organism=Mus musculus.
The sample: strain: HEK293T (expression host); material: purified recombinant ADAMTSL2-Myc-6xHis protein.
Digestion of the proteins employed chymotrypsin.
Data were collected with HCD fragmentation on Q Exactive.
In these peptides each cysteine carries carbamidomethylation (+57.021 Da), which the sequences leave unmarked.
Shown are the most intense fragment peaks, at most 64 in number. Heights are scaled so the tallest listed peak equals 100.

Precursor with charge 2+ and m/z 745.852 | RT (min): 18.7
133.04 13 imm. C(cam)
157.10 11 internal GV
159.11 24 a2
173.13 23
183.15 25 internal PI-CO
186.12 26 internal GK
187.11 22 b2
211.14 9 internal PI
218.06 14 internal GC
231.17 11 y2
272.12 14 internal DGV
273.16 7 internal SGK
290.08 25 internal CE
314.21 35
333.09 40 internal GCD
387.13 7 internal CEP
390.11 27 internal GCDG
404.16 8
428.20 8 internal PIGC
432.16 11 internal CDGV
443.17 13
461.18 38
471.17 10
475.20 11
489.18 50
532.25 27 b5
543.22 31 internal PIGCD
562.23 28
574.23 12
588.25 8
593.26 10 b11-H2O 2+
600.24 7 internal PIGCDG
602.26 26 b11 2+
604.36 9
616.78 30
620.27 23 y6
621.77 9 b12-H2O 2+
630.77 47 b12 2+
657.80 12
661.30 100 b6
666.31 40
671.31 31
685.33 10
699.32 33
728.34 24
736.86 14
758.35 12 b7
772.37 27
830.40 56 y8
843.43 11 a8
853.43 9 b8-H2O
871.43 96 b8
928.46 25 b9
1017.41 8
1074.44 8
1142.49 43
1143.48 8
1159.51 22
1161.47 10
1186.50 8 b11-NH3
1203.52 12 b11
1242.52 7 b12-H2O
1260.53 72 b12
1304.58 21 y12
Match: VSGKCEPIGCDGVL (99%)
Taxon: Mus musculus; Measured neutral mass: 1489.689 Da; Stretches of unproven order: V1-S2, G3-C5, C10-D11, V13-L14